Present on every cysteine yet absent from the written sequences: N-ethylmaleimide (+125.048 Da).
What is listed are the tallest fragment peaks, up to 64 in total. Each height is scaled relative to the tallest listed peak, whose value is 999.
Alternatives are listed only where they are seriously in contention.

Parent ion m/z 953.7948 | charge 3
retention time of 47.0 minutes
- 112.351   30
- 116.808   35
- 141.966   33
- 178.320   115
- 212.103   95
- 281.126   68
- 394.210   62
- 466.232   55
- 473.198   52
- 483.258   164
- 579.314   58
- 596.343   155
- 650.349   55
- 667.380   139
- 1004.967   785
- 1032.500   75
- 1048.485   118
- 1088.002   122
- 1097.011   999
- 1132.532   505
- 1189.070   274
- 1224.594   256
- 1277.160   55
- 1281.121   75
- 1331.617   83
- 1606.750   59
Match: NPSLALAPSPPAHTSSPSDSTTSASPPER - 90%
PTMs: none
Monoisotopic mass: 2858.3682 Da
Cleavages seen: 10 of 28
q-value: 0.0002
Source protein: Putative URM1 activating enzyme (FGENESH: predicted gene_15.250, A0A0K3CQ27)
Protein positions: 460-488
Species: Rhodotorula toruloides
Observed mass: 2858.363 Da
Residues the ladder does not order: N1-P2, P10-S16, P17-D19, S20-R29
Peak annotations: 1097.01 -> y22++, 1004.97 -> y20++, 1132.53 -> y23++, 1189.07 -> y24++, 1224.59 -> y25++, 483.26 -> b5, 596.34 -> b6, 667.38 -> b7, 1088.00 -> y22-H2O++, 1048.49 -> y21++, 212.10 -> b2, 1331.62 -> y13, 1281.12 -> y26++, 1032.50 -> y10, 281.13 -> b3-H2O, 394.21 -> b4-H2O, 579.31 -> b6-NH3, 650.35 -> b7-NH3, 466.23 -> b5-NH3

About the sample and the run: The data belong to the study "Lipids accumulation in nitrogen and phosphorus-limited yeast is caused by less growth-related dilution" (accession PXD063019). Species listed for the study: Yarrowia lipolytica and Rhodotorula toruloides. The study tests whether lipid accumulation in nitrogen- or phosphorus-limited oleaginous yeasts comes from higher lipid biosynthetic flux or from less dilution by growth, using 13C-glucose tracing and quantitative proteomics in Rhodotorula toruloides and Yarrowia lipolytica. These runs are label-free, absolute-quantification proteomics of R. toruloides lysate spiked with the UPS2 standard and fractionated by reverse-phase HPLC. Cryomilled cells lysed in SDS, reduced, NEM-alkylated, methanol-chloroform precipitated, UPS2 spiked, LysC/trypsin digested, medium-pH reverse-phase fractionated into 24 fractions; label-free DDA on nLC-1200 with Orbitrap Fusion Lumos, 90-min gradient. Proteolysis: trypsin. Fragmentation used: HCD.